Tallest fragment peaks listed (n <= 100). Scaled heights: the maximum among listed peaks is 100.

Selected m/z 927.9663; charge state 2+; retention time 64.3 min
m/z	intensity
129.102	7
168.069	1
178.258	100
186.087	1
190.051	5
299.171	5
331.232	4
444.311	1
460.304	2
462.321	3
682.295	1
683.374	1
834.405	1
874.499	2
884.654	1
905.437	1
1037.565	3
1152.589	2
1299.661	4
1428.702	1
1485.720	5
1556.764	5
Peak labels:
* 331.232 = y(3)
* 444.311 = y(4)
* 874.499 = y(9)
* 1037.565 = y(10)
* 1152.589 = y(11)
* 1299.661 = y(12)
* 1428.702 = y(13)
* 1485.720 = y(14)
* 1556.764 = y(15)
* 299.171 = b(3)
* 834.405 = y(16)-NH3²⁺
Best candidate: IGQAGEFDYSGSQAIKAL
Confidence in the match: 99%
Modified residues: none
Molecular formula: C82H127N21O28
Theoretical neutral mass: 1853.9159 Da
Residues whose order the peaks leave open: I1-Q3, S10-A14, K16-L18

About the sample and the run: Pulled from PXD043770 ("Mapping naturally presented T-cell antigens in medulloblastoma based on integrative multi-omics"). This one is from Homo sapiens. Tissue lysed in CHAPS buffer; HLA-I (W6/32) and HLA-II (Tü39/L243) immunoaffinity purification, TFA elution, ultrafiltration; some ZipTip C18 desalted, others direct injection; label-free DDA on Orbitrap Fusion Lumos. Experimental condition: material: brain tumor tissue; clinical group: medulloblastoma; extract: HLA class II immunoprecipitation (Tü39 and L243). Enzyme: none (no digestion step). Instrument: Orbitrap Fusion Lumos; fragmentation: HCD.